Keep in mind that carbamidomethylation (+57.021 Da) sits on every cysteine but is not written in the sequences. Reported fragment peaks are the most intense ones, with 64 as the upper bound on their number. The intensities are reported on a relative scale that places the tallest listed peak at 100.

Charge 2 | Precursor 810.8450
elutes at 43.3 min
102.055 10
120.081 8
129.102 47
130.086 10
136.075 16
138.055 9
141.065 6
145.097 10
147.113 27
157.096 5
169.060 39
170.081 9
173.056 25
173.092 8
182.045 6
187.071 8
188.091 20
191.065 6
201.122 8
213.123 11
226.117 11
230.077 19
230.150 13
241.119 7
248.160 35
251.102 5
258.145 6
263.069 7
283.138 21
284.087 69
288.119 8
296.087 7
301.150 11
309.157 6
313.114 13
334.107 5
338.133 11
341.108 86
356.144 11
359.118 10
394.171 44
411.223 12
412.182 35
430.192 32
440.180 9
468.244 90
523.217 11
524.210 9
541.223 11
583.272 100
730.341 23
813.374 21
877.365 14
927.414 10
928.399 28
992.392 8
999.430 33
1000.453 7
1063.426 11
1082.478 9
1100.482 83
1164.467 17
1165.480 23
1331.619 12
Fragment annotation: 147.11 -> y1 +K | 248.16 -> y2 +T | 411.22 -> y3 +Y | 468.24 -> y4 +G | 187.07 -> b2 +EG | 359.12 -> b4 +DG | 129.10 -> y1-H2O | 130.09 -> y1-NH3 | 230.15 -> y2-H2O | 927.41 -> y8-CH4SO | 523.22 -> y9-NH3++ | 169.06 -> b2-H2O | 284.09 -> b3-H2O | 341.11 -> b4-H2O | 440.18 -> b5-H2O | 541.22 -> b6-H2O | 102.06 -> a1 | 230.08 -> GDG internal | 258.15 -> GVT internal | 288.12 -> TAD internal | 334.11 -> ADM[Oxidation] internal | 120.08 -> imm(F) | 136.08 -> imm(Y)
Proposed sequence: EGDGVTADM[Oxidation]FNGYTK (prob. 0.90)
PTMs: oxidation on M9
Calculated monoisotopic mass: 1619.6774 Da
Error: -1.2 ppm
Matched intensity: 43%
Backbone bonds with an ion: 6 of 14
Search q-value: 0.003
Order not shown by the fragments: E1-G2, D3-G4, V5-N11

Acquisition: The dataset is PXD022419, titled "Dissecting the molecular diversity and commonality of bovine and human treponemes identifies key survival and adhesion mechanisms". Experimental condition: material: cell pellet. Digest: trypsin. These spectra were measured on Q Exactive.